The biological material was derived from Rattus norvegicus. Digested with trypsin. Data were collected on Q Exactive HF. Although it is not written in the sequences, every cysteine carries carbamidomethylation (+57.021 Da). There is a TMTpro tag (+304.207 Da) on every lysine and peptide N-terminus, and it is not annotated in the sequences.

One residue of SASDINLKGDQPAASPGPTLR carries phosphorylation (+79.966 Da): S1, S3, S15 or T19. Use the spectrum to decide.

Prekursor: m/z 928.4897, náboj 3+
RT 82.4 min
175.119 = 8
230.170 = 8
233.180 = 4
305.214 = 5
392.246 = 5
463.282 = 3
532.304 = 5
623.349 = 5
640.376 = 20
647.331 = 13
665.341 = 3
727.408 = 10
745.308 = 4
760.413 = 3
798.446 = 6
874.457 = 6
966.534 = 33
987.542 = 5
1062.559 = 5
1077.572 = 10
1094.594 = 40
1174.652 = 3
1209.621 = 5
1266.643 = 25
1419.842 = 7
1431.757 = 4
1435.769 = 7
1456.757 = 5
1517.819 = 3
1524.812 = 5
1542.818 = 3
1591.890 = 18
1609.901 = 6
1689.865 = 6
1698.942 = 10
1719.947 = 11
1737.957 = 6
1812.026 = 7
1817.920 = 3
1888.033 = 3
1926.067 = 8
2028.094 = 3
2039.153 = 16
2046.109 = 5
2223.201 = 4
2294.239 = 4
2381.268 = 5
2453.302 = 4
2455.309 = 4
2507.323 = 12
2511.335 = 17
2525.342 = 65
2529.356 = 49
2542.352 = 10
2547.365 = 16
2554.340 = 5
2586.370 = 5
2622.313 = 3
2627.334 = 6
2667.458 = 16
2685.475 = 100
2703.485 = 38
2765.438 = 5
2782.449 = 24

b(1) at 392.246 and b(2) at 463.282 can be matched with the modification on S3, but not with it on S1. Fits S3, not S15: y(10) at 966.534, y(11) at 1094.594 and y(13) at 1266.643. ion(s): y(10) at 966.534, y(11) at 1094.594 and y(13) at 1266.643 | fits: S3 | does not fit: T19. The site is S3: SAS[Phospho]DINLKGDQPAASPGPTLR.

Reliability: 0.99
Identified fragments: y(1) (175.119), tag ion (305.214), b(1) (392.246), b(2) (463.282), b(3)-H3PO4 (532.304), y(6)-NH3 (623.349), y(6) (640.376), b(4)-H3PO4 (647.331), y(7) (727.408), b(4) (745.308), b(5)-H3PO4 (760.413), y(8) (798.446), b(6)-H3PO4 (874.457), y(10) (966.534), b(7)-H3PO4 (987.542), y(11)-NH3 (1077.572), y(11) (1094.594), y(12) (1209.621), y(13) (1266.643), b(8)-H3PO4 (1419.842), b(8) (1517.819), b(10)-H3PO4 (1591.890), b(10) (1689.865), y(14) (1698.942), b(11)-H3PO4 (1719.947), y(15) (1812.026), b(11) (1817.920), b(13)-H3PO4 (1888.033), y(16) (1926.067), y(17) (2039.153), b(15)-H3PO4 (2046.109), y(19)-H3PO4 (2223.201), y(20)-H3PO4 (2294.239)